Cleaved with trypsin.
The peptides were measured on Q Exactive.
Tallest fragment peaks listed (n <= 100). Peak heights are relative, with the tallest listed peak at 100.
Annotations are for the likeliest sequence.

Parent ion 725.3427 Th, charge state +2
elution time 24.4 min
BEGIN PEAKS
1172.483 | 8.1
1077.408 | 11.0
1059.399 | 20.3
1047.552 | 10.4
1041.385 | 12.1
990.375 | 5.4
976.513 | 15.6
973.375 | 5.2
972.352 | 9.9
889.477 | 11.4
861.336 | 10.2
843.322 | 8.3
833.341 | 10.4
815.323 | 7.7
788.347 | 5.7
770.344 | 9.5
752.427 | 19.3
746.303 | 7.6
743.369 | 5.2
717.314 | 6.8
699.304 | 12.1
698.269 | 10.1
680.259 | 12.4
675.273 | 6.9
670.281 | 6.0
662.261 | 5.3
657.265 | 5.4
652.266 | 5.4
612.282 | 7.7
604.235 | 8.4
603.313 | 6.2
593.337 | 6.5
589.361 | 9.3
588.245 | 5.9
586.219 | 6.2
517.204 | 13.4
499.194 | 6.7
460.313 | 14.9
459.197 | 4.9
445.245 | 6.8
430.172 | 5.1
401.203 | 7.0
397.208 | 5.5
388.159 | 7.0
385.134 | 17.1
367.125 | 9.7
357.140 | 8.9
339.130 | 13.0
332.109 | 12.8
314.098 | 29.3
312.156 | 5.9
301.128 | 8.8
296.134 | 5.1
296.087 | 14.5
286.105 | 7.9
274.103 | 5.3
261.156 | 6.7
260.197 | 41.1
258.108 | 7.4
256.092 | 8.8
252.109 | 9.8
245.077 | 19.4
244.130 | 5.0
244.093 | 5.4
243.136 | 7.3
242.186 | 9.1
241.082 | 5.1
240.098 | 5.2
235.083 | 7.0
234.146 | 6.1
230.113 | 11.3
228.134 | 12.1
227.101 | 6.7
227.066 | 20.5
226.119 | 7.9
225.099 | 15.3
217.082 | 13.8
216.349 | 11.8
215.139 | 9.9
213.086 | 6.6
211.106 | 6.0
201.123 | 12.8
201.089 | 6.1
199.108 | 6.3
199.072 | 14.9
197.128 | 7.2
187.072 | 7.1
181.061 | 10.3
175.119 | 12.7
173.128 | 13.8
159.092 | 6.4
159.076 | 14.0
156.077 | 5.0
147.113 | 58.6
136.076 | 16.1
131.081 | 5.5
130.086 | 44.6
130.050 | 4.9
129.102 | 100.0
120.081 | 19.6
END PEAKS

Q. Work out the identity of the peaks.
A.
| m/z | ion |
|---|---|
| 147.113 | y1 |
| 260.197 | y2 |
| 460.313 | y4 |
| 589.361 | y5 |
| 752.427 | y6 |
| 889.477 | y7 |
| 445.245 | y7++ |
| 976.513 | y8 |
| 1047.552 | y9 |
| 603.313 | y11++ |
| 245.077 | b2 |
| 332.109 | b3 |
| 698.269 | b7 |
| 861.336 | b8 |
| 990.375 | b9 |
| 1077.408 | b10 |
| 129.102 | y1-H2O |
| 130.086 | y1-NH3 |
| 242.186 | y2-H2O |
| 227.066 | b2-H2O |
| 314.098 | b3-H2O |
| 385.134 | b4-H2O |
| 680.259 | b7-H2O |
| 843.322 | b8-H2O |
| 972.352 | b9-H2O |
| 1059.399 | b10-H2O |
| 1172.483 | b11-H2O |
| 217.082 | a2 |
| 670.281 | a7 |
| 833.341 | a8 |
| 131.081 | int SA-CO |
| 159.076 | int SA |
| 173.128 | int SI-CO |
| 201.123 | int SI |
| 225.099 | int SH |
| 230.113 | int SAA |
| 256.092 | int DSA-H2O |
| 274.103 | int DSA |
| 296.134 | int ASH |
| 301.128 | int HY |
| 388.159 | int SHY |
| 430.172 | int HYE |
| 459.197 | int ASHY |
| 517.204 | int SHYE |
| 136.076 | imm Y |

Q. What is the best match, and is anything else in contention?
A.
- EDSAASHYESILK, fairly confident

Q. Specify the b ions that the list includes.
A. b2, b3, b7, b8, b9 and b10.

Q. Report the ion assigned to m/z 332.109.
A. m/z 332.109 is b3: the first 3 residues (EDS), charge 1+.

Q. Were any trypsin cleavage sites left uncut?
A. There are none.

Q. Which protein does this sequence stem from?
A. Eukaryotic translation initiation factor 2 subunit gamma (AA0117_g6078, A0A177DNC0, Alternaria alternata), residues 228 to 240.